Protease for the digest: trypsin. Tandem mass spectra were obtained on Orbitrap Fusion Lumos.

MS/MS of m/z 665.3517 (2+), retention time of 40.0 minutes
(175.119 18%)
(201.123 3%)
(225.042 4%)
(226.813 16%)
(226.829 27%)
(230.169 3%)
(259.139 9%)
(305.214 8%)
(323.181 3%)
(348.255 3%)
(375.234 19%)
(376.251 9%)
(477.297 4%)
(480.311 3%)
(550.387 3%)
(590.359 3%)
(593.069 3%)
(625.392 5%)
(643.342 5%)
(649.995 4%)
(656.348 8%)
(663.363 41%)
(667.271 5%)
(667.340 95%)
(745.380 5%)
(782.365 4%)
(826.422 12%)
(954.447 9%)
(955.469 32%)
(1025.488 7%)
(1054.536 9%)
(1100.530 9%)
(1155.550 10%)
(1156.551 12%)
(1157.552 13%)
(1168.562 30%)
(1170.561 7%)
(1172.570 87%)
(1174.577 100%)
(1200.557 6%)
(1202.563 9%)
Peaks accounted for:
667.340,y(5)+
663.363,b(4)+
955.469,b(6)+
375.234,y(3)+
175.119,y(1)+
826.422,b(5)+
954.447,y(8)+
259.139,y(2)-NH3+
1054.536,b(7)+
376.251,b(1)+
656.348,parent-H2O++
305.214,intact tag
477.297,b(2)+
782.365,y(6)+
348.255,a(1)+
201.123,int VT
Interpretation: (+304.21)-ATADYEVTR
Probability: 99%
Formula: C51[13C]7H93N13[15N]2O20 | Monoisotopic mass: 1328.6897 Da | Observed mass: 1328.689 Da | Residues the ladder does not order: none